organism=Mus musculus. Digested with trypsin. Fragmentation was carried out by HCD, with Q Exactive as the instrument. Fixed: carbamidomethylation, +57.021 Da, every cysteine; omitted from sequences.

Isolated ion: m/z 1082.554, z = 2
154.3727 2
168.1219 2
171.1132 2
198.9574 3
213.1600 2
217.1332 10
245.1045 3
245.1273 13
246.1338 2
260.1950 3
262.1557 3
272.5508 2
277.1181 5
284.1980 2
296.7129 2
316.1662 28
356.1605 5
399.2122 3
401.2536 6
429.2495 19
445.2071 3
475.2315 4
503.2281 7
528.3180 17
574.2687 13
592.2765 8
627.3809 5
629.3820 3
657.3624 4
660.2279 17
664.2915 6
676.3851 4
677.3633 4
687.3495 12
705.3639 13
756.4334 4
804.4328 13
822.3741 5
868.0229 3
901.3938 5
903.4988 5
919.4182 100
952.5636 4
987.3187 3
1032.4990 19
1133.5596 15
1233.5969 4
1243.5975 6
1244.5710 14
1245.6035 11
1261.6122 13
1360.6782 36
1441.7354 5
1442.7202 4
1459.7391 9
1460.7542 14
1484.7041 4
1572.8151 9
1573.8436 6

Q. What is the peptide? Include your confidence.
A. EFPFALVVQTLPGTCEDLK
ID confidence: high, 99%

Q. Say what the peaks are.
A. internal LV (213.1600); internal FP-CO (217.1332); internal FP (245.1273); y_2 (260.1950); b_2 (277.1181); internal ALV (284.1980); internal PFA (316.1662); b_3-H2O (356.1605); internal PFAL (429.2495); b_4-H2O (503.2281); internal PFALV (528.3180); b_5-H2O (574.2687); b_5 (592.2765); internal PGTCED (660.2279); y_5 (664.2915); a_6 (677.3633); b_6-H2O (687.3495); b_6 (705.3639); b_7 (804.4328); y_7 (822.3741); y_8-H2O (901.3938); b_8 (903.4988); y_8 (919.4182); y_9 (1032.4990); y_10 (1133.5596); y_11-H2O (1243.5975); y_11-NH3 (1244.5710); y_11 (1261.6122); y_12 (1360.6782); y_13-H2O (1441.7354); y_13-NH3 (1442.7202); y_13 (1459.7391); y_13 13C (1460.7542); y_14 (1572.8151)

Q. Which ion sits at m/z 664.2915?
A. What appears at m/z 664.2915 is y_5, namely the last 5 residues (CEDLK), charge 1+.